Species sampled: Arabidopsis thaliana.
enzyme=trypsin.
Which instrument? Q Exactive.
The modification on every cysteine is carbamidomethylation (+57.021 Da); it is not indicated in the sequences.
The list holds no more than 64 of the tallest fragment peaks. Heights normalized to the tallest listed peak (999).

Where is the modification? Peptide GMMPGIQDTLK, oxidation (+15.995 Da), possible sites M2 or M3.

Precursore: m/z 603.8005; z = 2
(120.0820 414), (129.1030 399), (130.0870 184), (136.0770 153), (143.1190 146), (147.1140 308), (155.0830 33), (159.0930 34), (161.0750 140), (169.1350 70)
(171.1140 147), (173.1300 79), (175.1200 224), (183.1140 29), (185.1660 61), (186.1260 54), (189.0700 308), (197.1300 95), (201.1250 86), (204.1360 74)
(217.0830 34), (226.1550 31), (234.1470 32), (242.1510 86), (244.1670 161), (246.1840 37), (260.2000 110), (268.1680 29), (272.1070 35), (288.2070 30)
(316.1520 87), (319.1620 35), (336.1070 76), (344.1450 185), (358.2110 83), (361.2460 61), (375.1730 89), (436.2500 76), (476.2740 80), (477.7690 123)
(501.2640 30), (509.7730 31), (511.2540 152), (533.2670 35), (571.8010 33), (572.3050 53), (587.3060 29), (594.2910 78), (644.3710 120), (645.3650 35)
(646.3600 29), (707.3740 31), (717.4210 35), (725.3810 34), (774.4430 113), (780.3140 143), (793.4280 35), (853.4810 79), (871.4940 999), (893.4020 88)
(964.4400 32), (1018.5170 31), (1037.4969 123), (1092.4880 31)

The ions b2 at 189.0700, y9(2+) at 509.7730 and y9 at 1018.5170 fit M3 and not M2. GMM[Oxidation]PGIQDTLK, modified at M3.

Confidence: 99%
Peaks accounted for:
- 147.11: y1
- 260.20: y2
- 361.25: y3
- 476.27: y4
- 717.42: y6
- 774.44: y7
- 871.49: y8
- 436.25: y8(2+)
- 1018.52: y9
- 509.77: y9(2+)
- 189.07: b2
- 336.11: b3
- 129.10: y1-H2O
- 130.09: y1-NH3
- 587.31: y5-NH3
- 853.48: y8-H2O
- 477.77: y9-CH4SO(2+)
- 501.26: y9-NH3(2+)
- 272.11: b3-CH4SO
- 161.08: a2
- 571.80: prec-CH4SO(2+)
- 268.17: int PGI
- 511.25: int PGIQD